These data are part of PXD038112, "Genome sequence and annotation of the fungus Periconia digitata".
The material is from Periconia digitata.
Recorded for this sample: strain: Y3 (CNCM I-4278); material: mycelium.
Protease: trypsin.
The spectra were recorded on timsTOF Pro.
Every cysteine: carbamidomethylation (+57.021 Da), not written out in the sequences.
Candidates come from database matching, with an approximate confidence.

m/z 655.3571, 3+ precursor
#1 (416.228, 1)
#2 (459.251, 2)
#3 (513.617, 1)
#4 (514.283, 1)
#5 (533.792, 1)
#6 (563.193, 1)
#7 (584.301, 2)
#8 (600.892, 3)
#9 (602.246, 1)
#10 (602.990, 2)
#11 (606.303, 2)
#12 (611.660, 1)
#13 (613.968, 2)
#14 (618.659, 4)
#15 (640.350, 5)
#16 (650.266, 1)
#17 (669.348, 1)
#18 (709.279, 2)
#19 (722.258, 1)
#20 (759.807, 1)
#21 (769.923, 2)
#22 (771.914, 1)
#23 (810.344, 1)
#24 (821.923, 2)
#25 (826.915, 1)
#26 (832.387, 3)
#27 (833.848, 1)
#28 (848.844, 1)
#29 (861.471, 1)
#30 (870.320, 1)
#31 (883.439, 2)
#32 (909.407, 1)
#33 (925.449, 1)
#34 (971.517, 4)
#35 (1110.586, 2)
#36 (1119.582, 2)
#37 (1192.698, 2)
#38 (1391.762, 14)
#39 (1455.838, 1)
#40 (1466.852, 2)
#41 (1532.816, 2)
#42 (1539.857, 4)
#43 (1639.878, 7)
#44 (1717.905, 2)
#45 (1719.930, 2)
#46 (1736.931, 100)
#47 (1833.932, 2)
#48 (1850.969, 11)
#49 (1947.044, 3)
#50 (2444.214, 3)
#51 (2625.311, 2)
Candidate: INPTFIIGHPEVMSPLAK
Reliability: high
PTMs: none
Molecular formula: C91H146N22O24S
Precursor mass error: -5.4 ppm
Share of listed intensity explained: 64%
Bonds covered: 6 of 17
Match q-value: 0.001
Protein: lysine--tRNA ligase (PDIGIT_LOCUS15508, A0A9W4XSU1)
Location: 465-482
Organism: Periconia digitata
Specificity: one end was not made by the enzyme
Order taken from the database: I6-H9, P10-K18
Peak labels:
#1 (416.228, 1) = unknown
#2 (459.251, 2) = unknown
#3 (513.617, 1) = unknown
#4 (514.283, 1) = unknown
#5 (533.792, 1) = unknown
#6 (563.193, 1) = unknown
#7 (584.301, 2) = unknown
#8 (600.892, 3) = unknown
#9 (602.246, 1) = unknown
#10 (602.990, 2) = unknown
#11 (606.303, 2) = unknown
#12 (611.660, 1) = unknown
#13 (613.968, 2) = unknown
#14 (618.659, 4) = unknown
#15 (640.350, 5) = unknown
#16 (650.266, 1) = unknown
#17 (669.348, 1) = unknown
#18 (709.279, 2) = unknown
#19 (722.258, 1) = unknown
#20 (759.807, 1) = unknown
#21 (769.923, 2) = y14 2+
#22 (771.914, 1) = unknown
#23 (810.344, 1) = unknown
#24 (821.923, 2) = unknown
#25 (826.915, 1) = unknown
#26 (832.387, 3) = unknown
#27 (833.848, 1) = unknown
#28 (848.844, 1) = unknown
#29 (861.471, 1) = unknown
#30 (870.320, 1) = unknown
#31 (883.439, 2) = unknown
#32 (909.407, 1) = unknown
#33 (925.449, 1) = unknown
#34 (971.517, 4) = y9
#35 (1110.586, 2) = unknown
#36 (1119.582, 2) = unknown
#37 (1192.698, 2) = unknown
#38 (1391.762, 14) = y13
#39 (1455.838, 1) = unknown
#40 (1466.852, 2) = unknown
#41 (1532.816, 2) = unknown
#42 (1539.857, 4) = unknown
#43 (1639.878, 7) = y15
#44 (1717.905, 2) = unknown
#45 (1719.930, 2) = unknown
#46 (1736.931, 100) = y16
#47 (1833.932, 2) = y17-NH3
#48 (1850.969, 11) = y17
#49 (1947.044, 3) = unknown
#50 (2444.214, 3) = unknown
#51 (2625.311, 2) = unknown